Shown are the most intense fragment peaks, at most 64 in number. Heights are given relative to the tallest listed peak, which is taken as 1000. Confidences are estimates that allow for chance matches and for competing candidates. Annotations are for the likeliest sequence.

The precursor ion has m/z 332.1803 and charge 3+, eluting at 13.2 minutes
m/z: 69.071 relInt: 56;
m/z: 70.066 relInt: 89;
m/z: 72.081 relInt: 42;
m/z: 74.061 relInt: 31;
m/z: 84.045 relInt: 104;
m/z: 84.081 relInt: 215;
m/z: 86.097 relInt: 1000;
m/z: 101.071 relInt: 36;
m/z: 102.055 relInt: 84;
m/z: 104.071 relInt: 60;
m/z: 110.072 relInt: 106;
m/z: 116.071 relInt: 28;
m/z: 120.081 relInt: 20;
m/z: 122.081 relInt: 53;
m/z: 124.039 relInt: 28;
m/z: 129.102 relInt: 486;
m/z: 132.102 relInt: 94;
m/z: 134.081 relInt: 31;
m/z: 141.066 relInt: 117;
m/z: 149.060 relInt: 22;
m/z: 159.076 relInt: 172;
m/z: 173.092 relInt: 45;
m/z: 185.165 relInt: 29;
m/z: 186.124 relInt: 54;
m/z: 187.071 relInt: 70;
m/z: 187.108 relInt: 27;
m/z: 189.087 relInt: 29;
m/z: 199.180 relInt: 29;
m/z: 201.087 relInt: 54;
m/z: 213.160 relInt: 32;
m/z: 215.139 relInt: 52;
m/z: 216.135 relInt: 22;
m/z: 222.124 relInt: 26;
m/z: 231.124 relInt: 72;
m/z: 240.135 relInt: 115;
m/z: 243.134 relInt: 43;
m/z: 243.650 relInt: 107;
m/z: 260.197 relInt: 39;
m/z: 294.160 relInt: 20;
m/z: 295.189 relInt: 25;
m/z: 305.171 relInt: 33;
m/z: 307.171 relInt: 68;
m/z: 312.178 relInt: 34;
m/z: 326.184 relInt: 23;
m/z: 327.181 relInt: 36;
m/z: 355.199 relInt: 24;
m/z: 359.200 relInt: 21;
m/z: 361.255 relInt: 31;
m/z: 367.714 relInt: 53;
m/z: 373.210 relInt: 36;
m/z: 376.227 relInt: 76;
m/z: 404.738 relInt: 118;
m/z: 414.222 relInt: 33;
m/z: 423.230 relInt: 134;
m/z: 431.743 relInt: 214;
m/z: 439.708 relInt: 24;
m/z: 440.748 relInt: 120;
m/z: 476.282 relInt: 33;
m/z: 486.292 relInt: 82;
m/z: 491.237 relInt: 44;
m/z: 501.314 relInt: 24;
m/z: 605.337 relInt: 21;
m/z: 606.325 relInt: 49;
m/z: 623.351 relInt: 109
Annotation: 132.102 -> y1+ +L | 260.197 -> y2+ +K | 486.292 -> y4+ +PE | 243.650 -> y4++ | 623.351 -> y5+ +H | 312.178 -> y5++ | 376.227 -> y6++ +K | 404.738 -> y7++ +G | 187.071 -> b2+ +GE | 605.337 -> y5-H2O+ | 606.325 -> y5-NH3+ | 367.714 -> y6-NH3++ | 491.237 -> b5-H2O+ | 159.076 -> a2+ | 186.124 -> internal GK | 355.199 -> internal PEK | 70.066 -> immonium P | 84.045 -> immonium E-H2O | 84.081 -> immonium K-NH3 | 86.097 -> immonium L/I | 102.055 -> immonium E | 110.072 -> immonium H
Putative peptide: GEGKHPEKL
Est. probability: 0.90
Next best: n/a
Modifications: none | Elemental formula: C43H71N13O14 | Calculated mass: 993.5243 Da | Error: -5.3 ppm | Backbone bonds with an ion: 6 of 8 | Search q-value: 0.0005 | Protein: AP2-associated protein kinase 1 (AAK1, Q2M2I8) | Protein's organism: Homo sapiens

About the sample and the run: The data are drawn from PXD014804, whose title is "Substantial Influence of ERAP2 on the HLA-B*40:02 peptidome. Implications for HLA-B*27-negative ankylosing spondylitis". The sample material stems from Homo sapiens. Experimental condition: strain: HMy2.C1R transfected with HLA-B*40:02; material: B lymphoblastoid cells; extract: HLA class I-bound peptides (W6/32 immunoaffinity, acid elution). No protease was added before measurement. Peptides were fragmented with HCD and the spectra were recorded on Q Exactive.